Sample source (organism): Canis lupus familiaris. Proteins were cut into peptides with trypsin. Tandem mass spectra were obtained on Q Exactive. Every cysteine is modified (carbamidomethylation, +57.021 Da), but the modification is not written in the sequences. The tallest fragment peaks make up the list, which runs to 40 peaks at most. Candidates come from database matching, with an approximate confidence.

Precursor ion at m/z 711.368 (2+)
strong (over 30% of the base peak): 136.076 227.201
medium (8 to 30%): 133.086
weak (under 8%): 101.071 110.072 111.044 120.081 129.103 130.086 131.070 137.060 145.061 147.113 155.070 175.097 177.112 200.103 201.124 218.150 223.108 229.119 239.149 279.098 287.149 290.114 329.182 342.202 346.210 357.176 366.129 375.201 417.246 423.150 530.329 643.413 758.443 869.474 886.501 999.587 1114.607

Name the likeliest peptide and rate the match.
* GSYDLQDLLAQAK, 99%

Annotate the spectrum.
101.07 = imm. Q; 129.10 = y1-H2O; 130.09 = y1-NH3; 136.08 = imm. Y; 145.06 = b2; 147.11 = y1; 201.12 = y2-NH3; 218.15 = y2; 290.11 = b3-H2O; 329.18 = y3-NH3; 342.20 = DLL internal; 346.21 = y3; 357.18 = DLQ internal; 366.13 = SYD internal; 417.25 = y4; 423.15 = b4; 530.33 = y5; 643.41 = y6; 758.44 = y7; 869.47 = y8-NH3; 886.50 = y8; 999.59 = y9; 1114.61 = y10